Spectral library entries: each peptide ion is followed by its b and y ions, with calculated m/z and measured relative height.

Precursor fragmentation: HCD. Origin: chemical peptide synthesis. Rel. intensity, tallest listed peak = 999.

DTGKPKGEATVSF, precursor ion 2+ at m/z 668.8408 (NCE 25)
1) 166.086 251 y1
2) 217.082 189 b2
3) 253.118 743 y2
4) 352.187 64 y3
5) 402.198 170 b4
6) 493.251 201 b10++
7) 542.785 999 b11++
8) 586.301 915 b12++
9) 611.327 381 y12++
10) 627.346 77 b6
11) 813.410 51 b8
12) 884.447 115 b9
13) 935.483 377 y9
14) 985.495 175 b10
15) 1084.563 464 b11

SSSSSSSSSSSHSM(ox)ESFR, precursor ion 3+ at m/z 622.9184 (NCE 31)
1) 175.071 595 b2
2) 175.119 81 y1
3) 262.103 87 b3
4) 349.135 74 b4
5) 409.219 95 y3
6) 455.198 67 y7++
7) 542.230 75 y9++
8) 585.746 207 y10++
9) 629.262 488 y11++
10) 672.778 637 y12++
11) 685.297 72 y5
12) 716.294 861 y13++
13) 759.810 999 y14++
14) 772.329 226 y6
15) 803.326 829 y15++
16) 846.842 958 y16++
17) 890.358 127 y17++
18) 909.388 95 y7
19) 996.420 98 y8
20) 1170.484 60 y10

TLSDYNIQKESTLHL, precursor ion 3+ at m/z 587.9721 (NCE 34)
1) 132.102 62 y1
2) 215.139 567 b2
3) 242.150 45 y4++
4) 269.161 999 y2
5) 302.171 24 b3
6) 382.245 102 y3
7) 414.235 27 y7++
8) 417.198 18 b4
9) 478.264 12 y8++
10) 483.293 62 y4
11) 534.806 48 y9++
12) 570.325 197 y5
13) 591.828 97 y10++
14) 673.359 215 y11++
15) 699.367 207 y6
16) 730.873 74 y12++
17) 774.389 445 y13++
18) 807.388 56 b7
19) 827.462 244 y7
20) 830.931 25 y14++
21) 955.521 230 y8
22) 1063.542 9 b9
23) 1068.605 125 y9
24) 1182.648 65 y10
25) 1192.584 13 b10
26) 1279.616 78 b11
27) 1345.711 14 y11

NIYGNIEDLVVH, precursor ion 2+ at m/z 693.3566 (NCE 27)
1) 156.077 98 y1
2) 228.134 529 b2
3) 255.145 98 y2
4) 354.214 76 y3
5) 391.198 154 b3
6) 448.219 57 b4
7) 467.298 49 y4
8) 469.751 11 y8++
9) 562.262 40 b5
10) 579.793 220 y10++
11) 582.325 86 y5
12) 636.335 28 y11++
13) 675.346 46 b6
14) 711.367 281 y6
15) 804.389 6 b7
16) 824.451 116 y7
17) 919.416 8 b8
18) 938.494 114 y8
19) 995.516 491 y9
20) 1032.500 9 b9
21) 1131.568 5 b10
22) 1158.579 999 y10

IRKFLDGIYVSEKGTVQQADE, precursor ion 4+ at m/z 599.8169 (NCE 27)
1) 148.060 999 y1
2) 263.087 590 y2
3) 270.192 24 b2
4) 334.124 77 y3
5) 387.237 53 b6++
6) 462.183 33 y4
7) 472.290 191 b8++
8) 536.303 31 b14+++
9) 553.821 293 b9++
10) 569.986 154 b15+++
11) 603.009 243 b16+++
12) 603.356 594 b10++
13) 645.695 279 b17+++
14) 646.872 69 b11++
15) 688.381 336 b18+++
16) 711.393 120 b12++
17) 712.060 140 b19+++
18) 750.402 144 b20+++
19) 775.440 54 b13++
20) 854.475 113 b15++
21) 904.009 141 b16++
22) 943.572 70 b8
23) 968.039 241 b17++

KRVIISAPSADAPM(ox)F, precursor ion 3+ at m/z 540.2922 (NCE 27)
1) 166.086 306 y1
2) 285.203 3 b2
3) 305.724 13 b5++
4) 313.122 90 y2
5) 349.240 6 b6++
6) 384.272 3 b3
7) 384.758 111 b7++
8) 410.174 365 y3
9) 433.285 22 b8++
10) 476.801 32 b9++
11) 481.212 20 y4
12) 497.356 15 b4
13) 512.319 36 b10++
14) 569.833 371 b11++
15) 605.351 999 b12++
16) 653.878 71 b13++
17) 697.472 26 b6
18) 727.395 222 b14++
19) 754.308 4 y7
20) 768.509 215 b7
21) 851.360 39 y8
22) 865.562 3 b8
23) 1023.631 5 b10
24) 1138.658 13 b11
25) 1209.695 29 b12

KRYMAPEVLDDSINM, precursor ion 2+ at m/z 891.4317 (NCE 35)
1) 150.058 224 y1
2) 264.101 999 y2
3) 285.203 146 b2
4) 377.185 78 y3
5) 438.723 333 b7++
6) 448.267 52 b3
7) 488.258 620 b8++
8) 544.800 221 b9++
9) 579.307 265 b4
10) 602.313 368 b10++
11) 650.344 821 b5
12) 659.827 427 b11++
13) 703.343 384 b12++
14) 747.397 75 b6
15) 759.885 70 b13++
16) 816.906 70 b14++
17) 876.440 754 b7
18) 975.508 466 b8
19) 1088.592 302 b9
20) 1203.619 230 b10
21) 1318.646 221 b11
22) 1405.678 101 b12

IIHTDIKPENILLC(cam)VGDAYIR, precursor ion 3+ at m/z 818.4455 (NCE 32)
1) 175.119 124 y1
2) 227.175 110 b2
3) 288.203 35 y2
4) 364.234 364 b3
5) 451.266 38 y3
6) 465.282 67 b4
7) 477.229 70 y8++
8) 522.303 419 y4
9) 524.295 65 b9++
10) 533.771 31 y9++
11) 580.309 218 b5
12) 581.317 282 b10++
13) 590.313 16 y10++
14) 637.330 107 y5
15) 637.859 366 b11++
16) 693.393 202 b6
17) 694.352 837 y6
18) 703.877 23 y12++
19) 750.943 78 b13++
20) 793.420 454 y7
21) 816.924 40 y14++
22) 821.488 80 b7
23) 830.958 24 b14++
24) 880.972 62 y15++
25) 937.514 54 y16++
26) 953.451 999 y8
27) 995.027 33 y17++
28) 1045.551 92 y18++
29) 1047.583 40 b9
30) 1066.535 741 y9
31) 1114.081 100 y19++
32) 1161.626 90 b10
33) 1179.619 368 y10
34) 1274.710 62 b11
35) 1292.703 47 y11
36) 1387.794 35 b12
37) 1406.746 43 y12
38) 1500.878 26 b13
39) 1632.841 95 y14

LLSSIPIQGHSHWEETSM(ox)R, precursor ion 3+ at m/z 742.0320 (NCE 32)
1) 175.119 126 y1
2) 227.175 386 b2
3) 314.207 80 b3
4) 401.239 82 b4
5) 409.186 23 y3
6) 510.234 66 y4
7) 639.277 50 y5
8) 658.278 24 y10++
9) 686.789 88 y11++
10) 750.818 103 y12++
11) 768.319 54 y6
12) 807.360 38 y13++
13) 855.886 999 y14++
14) 912.428 51 y15++
15) 954.399 80 y7
16) 955.944 46 y16++
17) 999.460 179 y17++
18) 1091.458 55 y8
19) 1178.490 78 y9
20) 1315.548 28 y10
21) 1372.570 73 y11
22) 1500.628 34 y12

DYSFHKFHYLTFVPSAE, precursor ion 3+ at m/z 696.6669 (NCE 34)
1) 148.060 999 y1
2) 219.098 506 y2
3) 279.098 121 b2
4) 306.130 109 y3
5) 366.130 115 b3
6) 403.182 687 y4
7) 502.251 11 y5
8) 531.743 13 b8++
9) 582.290 11 y10++
10) 613.275 68 b9++
11) 649.319 10 y6
12) 650.257 101 b5
13) 655.824 89 y11++
14) 669.817 147 b10++
15) 720.341 230 b11++
16) 778.352 44 b6
17) 793.875 530 b12++
18) 843.409 445 b13++
19) 891.936 14 b14++
20) 925.420 26 b7
21) 935.452 20 b15++
22) 1062.479 25 b8
23) 1225.542 18 b9
24) 1338.627 13 b10

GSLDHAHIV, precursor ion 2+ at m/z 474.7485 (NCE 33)
1) 118.086 199 y1
2) 231.170 282 y2
3) 346.180 194 y6++
4) 359.667 591 b7++
5) 368.229 271 y3
6) 402.722 247 y7++
7) 416.209 143 b8++
8) 439.266 126 y4
9) 510.231 137 b5
10) 576.325 115 y5
11) 581.268 507 b6
12) 691.352 325 y6
13) 718.327 999 b7
14) 804.436 107 y7